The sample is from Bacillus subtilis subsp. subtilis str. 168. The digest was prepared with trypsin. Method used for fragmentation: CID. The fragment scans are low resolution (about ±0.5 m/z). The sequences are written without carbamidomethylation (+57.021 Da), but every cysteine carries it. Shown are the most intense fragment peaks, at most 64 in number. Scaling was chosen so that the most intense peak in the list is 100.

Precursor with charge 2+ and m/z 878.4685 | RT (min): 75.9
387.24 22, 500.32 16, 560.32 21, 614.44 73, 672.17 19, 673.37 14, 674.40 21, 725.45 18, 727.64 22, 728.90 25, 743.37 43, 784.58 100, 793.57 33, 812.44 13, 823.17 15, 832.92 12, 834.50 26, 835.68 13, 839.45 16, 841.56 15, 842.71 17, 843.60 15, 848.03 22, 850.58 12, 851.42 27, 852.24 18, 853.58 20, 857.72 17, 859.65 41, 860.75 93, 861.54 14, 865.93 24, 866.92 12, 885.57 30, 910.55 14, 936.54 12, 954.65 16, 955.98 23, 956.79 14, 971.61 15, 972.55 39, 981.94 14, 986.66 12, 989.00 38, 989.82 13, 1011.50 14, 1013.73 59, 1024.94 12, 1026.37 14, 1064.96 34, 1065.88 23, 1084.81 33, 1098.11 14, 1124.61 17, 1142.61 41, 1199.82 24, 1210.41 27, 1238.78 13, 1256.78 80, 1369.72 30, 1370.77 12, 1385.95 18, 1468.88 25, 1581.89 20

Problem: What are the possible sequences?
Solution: {"AVEAEGDAQTGINIVLR": 0.99}

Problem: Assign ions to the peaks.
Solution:
| m/z | ion |
|---|---|
| 387.24 | y3 |
| 614.44 | y5 |
| 727.64 | y6 |
| 784.58 | y7 |
| 885.57 | y8 |
| 1013.73 | y9 |
| 1084.81 | y10 |
| 1199.82 | y11 |
| 1256.78 | y12 |
| 1385.95 | y13 |
| 728.90 | y14²⁺ |
| 793.57 | y15²⁺ |
| 500.32 | b5 |
| 743.37 | b8 |
| 972.55 | b10 |
| 1142.61 | b12 |
| 1369.72 | b14 |
| 1468.88 | b15 |
| 1581.89 | b16 |
| 725.45 | b8-H2O |
| 1011.50 | b11-H2O |
| 1124.61 | b12-H2O |
| 1370.77 | b14 isotope |

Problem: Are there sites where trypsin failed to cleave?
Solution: Missed sites: 0.

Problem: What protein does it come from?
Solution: Chaperonin GroEL (groEL, P28598), residues 426 to 442.